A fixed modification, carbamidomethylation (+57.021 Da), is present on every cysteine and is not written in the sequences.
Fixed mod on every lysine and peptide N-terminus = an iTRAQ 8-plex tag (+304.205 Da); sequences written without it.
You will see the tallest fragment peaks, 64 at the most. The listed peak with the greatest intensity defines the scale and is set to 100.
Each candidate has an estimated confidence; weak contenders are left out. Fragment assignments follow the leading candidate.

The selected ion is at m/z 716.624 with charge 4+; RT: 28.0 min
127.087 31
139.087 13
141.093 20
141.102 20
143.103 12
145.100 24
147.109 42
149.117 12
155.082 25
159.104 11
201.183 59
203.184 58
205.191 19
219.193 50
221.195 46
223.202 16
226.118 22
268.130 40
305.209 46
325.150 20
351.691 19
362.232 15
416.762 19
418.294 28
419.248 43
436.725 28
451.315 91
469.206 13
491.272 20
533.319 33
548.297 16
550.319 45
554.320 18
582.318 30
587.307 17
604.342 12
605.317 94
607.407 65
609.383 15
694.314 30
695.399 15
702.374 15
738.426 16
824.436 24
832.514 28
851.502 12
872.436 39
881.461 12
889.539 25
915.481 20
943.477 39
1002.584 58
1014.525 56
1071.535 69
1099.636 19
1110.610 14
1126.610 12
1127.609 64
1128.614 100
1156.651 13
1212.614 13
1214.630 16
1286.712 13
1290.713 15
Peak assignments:
- y_1, 451.315
- y_3, 607.407
- y_5, 832.514
- y_5^2, 416.762
- y_6, 889.539
- y_7, 1002.584
- y_8, 1099.636
- y_8^2, 550.319
- y_9, 1156.651
- b_1, 362.232
- b_2, 491.272
- b_3, 548.297
- b_4, 605.317
- b_5, 702.374
- b_7, 872.436
- b_8, 943.477
- b_9, 1014.525
- b_10, 1071.535
- b_4-H2O, 587.307
- a_8, 915.481
- int. AGP, 226.118
- int. GPP[Oxidation], 268.130
- int. GGPP[Oxidation], 325.150
- int. PP[Oxidation]GGSG, 469.206
- tag ion, 305.209
Assignment: GEGGPP[Oxidation]GAAGPP[Oxidation]GGSGPAGPP[Oxidation]GPQGVK (65%); or another sequence or form (35%)
Measured neutral mass: 2862.467 Da

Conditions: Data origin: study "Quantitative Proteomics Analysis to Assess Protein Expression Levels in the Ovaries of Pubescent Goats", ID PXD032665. The sample was taken from Capra hircus. Recorded for this sample: strain: Anhui white goat; material: ovary; itraq mix: prepubertal and pubertal ovaries. The digest was prepared with trypsin. MS used: Q Exactive HF.